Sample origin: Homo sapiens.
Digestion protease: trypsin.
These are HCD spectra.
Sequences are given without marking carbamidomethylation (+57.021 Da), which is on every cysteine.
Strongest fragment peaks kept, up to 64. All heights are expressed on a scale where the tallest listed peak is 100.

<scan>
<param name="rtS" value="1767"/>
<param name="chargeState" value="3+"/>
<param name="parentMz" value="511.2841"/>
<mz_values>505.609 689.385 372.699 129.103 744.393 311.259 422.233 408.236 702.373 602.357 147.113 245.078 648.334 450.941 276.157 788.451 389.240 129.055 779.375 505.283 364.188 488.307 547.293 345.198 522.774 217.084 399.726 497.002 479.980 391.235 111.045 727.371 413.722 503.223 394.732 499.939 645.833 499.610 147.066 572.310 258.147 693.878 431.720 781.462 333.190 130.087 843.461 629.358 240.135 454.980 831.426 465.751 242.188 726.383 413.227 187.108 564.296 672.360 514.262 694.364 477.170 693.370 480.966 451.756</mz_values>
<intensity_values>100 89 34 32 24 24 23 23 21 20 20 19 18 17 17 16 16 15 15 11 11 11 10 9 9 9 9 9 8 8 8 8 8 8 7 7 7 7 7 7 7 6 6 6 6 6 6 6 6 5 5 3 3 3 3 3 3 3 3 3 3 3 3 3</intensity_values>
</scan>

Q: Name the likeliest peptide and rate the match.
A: KLKDSGDVSNVIEK
Confidence in the match: firm

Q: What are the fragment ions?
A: 505.609 precursor-NH3 3+, 689.385 y6, 372.699 b7 2+, 129.103 y1-H2O, 744.393 b7, 422.233 b8 2+, 702.373 y13 2+, 602.357 y5, 147.113 y1, 276.157 y2, 788.451 y7, 389.240 y3, 505.283 precursor-H2O 3+, 364.188 b7-NH3 2+, 488.307 y4, 345.198 y6 2+, 522.774 b10 2+, 727.371 b7-NH3, 413.722 b8-NH3 2+, 394.732 y7 2+, 645.833 y12 2+, 572.310 b11 2+, 258.147 y2-H2O, 130.087 y1-NH3, 843.461 b8, 629.358 b6, 465.751 b9 2+, 242.188 b2, 726.383 b7-H2O, 413.227 b8-H2O 2+, 187.108 int. VS, 672.360 y6-NH3, 514.262 b10-NH3 2+, 693.370 b13 2+

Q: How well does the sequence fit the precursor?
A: A theoretical m/z of 511.2824 puts the error at +3.3 ppm.

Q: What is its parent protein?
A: Rho-related BTB domain-containing protein 3 (RHOBTB3, O94955), residues 364 to 377.

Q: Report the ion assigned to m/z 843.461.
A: Ion: b8. m/z: 843.461. Corresponds to the first 8 residues (KLKDSGDV), charge 1+.

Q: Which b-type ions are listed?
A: b2, b6, b7, b8, b9, b10, b11 and b13.